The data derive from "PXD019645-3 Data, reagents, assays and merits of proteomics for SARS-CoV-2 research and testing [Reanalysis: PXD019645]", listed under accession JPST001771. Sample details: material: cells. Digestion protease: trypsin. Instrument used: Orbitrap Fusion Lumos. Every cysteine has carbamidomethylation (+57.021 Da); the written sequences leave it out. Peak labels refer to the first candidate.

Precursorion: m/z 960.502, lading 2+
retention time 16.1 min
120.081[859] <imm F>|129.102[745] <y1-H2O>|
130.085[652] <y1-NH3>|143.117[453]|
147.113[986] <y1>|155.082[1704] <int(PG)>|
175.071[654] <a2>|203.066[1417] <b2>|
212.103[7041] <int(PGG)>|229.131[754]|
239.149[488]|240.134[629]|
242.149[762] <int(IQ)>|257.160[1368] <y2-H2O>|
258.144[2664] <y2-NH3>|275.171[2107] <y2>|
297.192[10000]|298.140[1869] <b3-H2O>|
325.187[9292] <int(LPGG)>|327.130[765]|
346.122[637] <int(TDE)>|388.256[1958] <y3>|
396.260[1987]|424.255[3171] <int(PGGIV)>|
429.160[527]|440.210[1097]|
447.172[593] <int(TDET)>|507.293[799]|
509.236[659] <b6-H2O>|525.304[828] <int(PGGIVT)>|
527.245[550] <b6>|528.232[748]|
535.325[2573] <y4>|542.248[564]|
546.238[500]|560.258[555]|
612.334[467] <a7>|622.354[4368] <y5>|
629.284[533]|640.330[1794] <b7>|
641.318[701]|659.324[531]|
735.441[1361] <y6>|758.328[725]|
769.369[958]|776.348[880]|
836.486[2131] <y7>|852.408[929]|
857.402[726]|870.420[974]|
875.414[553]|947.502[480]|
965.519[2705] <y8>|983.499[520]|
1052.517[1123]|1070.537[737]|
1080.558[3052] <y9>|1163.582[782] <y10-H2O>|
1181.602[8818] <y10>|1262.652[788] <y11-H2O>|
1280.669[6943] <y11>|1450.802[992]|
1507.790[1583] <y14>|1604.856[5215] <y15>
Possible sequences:
  DSLPGGIVTDETLSFIQK: confident, 99%
Modifications: none
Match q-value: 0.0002
Measured neutral mass: 1918.989 Da